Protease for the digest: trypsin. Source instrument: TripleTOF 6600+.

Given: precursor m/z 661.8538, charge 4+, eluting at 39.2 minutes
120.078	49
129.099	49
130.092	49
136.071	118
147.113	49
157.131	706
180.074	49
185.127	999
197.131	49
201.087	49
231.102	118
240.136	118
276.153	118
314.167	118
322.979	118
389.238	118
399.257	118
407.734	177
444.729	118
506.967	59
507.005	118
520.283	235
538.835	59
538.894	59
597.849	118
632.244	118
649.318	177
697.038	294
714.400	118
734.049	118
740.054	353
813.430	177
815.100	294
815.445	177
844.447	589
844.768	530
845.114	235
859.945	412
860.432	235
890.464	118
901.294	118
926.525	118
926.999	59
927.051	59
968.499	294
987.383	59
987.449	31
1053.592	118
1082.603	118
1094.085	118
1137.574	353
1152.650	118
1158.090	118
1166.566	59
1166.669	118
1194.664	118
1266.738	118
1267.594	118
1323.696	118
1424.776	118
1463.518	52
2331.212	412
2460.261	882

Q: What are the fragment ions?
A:
m/z 147.113: y(1)
m/z 157.131: a(2)
m/z 185.127: b(2)
m/z 201.087: int(AE)
m/z 276.153: y(2)
m/z 314.167: b(3)
m/z 389.238: y(3)
m/z 444.729: y(7)-NH3++
m/z 520.283: y(4)
m/z 649.318: y(5)
m/z 697.038: y(17)+++
m/z 740.054: y(18)+++
m/z 844.447: y(21)+++
m/z 859.945: y(14)++
m/z 926.525: b(8)
m/z 1137.574: y(9)
m/z 2331.212: y(19)
m/z 2460.261: y(20)

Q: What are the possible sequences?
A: LAELETRIPELLETMQKEMLEK [high]